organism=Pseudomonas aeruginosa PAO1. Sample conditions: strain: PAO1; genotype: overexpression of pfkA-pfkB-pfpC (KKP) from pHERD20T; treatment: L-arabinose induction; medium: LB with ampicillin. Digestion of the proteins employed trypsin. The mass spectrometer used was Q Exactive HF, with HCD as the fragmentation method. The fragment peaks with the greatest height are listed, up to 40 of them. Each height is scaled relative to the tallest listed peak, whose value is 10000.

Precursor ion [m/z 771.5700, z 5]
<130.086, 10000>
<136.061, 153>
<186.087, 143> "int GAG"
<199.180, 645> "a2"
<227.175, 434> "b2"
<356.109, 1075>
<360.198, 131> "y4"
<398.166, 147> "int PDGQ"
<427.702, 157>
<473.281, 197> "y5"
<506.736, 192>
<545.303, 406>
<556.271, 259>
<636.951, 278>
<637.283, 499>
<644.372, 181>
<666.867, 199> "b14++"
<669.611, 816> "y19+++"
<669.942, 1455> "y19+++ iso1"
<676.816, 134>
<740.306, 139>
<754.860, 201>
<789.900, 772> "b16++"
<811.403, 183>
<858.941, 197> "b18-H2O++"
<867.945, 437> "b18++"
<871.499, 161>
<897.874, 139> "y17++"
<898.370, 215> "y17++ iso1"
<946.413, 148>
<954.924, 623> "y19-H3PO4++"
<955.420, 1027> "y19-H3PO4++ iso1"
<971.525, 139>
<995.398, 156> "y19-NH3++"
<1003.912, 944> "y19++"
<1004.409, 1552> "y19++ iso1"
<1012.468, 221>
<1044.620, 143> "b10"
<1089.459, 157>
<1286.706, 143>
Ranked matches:
1. LLATQPHGLISGSGMDVGLPDGQMGNS(+79.97)EVGHMNLGAGR, tentative, 60%